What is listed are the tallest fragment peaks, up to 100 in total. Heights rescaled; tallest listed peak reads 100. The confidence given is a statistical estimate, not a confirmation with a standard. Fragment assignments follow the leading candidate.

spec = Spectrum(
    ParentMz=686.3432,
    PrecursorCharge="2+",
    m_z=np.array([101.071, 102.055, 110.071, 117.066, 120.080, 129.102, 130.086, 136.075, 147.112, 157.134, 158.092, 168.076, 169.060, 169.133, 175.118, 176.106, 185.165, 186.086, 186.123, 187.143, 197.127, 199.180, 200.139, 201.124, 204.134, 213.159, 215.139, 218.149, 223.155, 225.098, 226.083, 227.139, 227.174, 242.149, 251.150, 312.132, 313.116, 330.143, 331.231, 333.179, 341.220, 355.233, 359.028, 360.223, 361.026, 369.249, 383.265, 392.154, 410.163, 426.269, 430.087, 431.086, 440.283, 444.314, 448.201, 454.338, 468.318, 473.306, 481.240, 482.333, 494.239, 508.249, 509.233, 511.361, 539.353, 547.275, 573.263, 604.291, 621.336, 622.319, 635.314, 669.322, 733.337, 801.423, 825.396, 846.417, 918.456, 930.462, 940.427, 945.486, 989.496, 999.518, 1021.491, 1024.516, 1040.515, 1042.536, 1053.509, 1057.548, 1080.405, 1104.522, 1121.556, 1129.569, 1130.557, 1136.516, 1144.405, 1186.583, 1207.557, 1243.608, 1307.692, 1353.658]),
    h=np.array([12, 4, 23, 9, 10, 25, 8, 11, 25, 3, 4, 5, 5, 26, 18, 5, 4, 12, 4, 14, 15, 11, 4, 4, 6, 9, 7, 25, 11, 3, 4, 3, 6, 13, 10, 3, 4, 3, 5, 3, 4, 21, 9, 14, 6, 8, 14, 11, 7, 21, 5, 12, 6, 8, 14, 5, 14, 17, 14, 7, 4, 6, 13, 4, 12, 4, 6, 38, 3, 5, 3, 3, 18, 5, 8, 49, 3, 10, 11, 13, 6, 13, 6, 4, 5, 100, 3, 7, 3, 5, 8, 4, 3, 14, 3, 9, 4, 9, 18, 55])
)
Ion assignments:
147.112,y(1) +K
218.149,y(2) +A
333.179,y(3) +D
448.201,y(4) +D
547.275,y(5) +V
604.291,y(6) +G
733.337,y(7) +E
846.417,y(8) +I
945.486,y(9) +V
1042.536,y(10) +P
1129.569,y(11) +S
1186.583,y(12) +G
1243.608,y(13) +G
622.319,y(13)++
186.086,b(2) +QG
330.143,b(4) +GS
825.396,b(9)
129.102,y(1)-H2O
130.086,y(1)-NH3
200.139,y(2)-H2O
201.124,y(2)-NH3
1024.516,y(10)-H2O
168.076,b(2)-H2O
169.060,b(2)-NH3
225.098,b(3)-H2O
226.083,b(3)-NH3
312.132,b(4)-H2O
313.116,b(4)-NH3
410.163,b(5)-NH3
508.249,b(6)-H2O
509.233,b(6)-NH3
621.336,b(7)-H2O
1021.491,b(11)-H2O
1136.516,b(12)-H2O
1207.557,b(13)-H2O
101.071,a(1)
158.092,a(2)
169.133,internal-PV-CO
185.165,internal-VI-CO
197.127,internal-PV
213.159,internal-VI
102.055,imm(E)
Sequence: QGGSPVIEGVDDAK
Conf.: very strong, 99%
Molecular formula: C57H94N16O23; Monoisotopic mass: 1370.6678 Da; Species: Homo sapiens

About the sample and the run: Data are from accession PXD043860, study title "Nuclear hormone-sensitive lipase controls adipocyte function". The sample under study is from Homo sapiens. Digestion of the proteins employed trypsin. Instrument of acquisition: Q Exactive. Processing: isotope clusters collapsed and converted to charge 1; other peaks left as measured.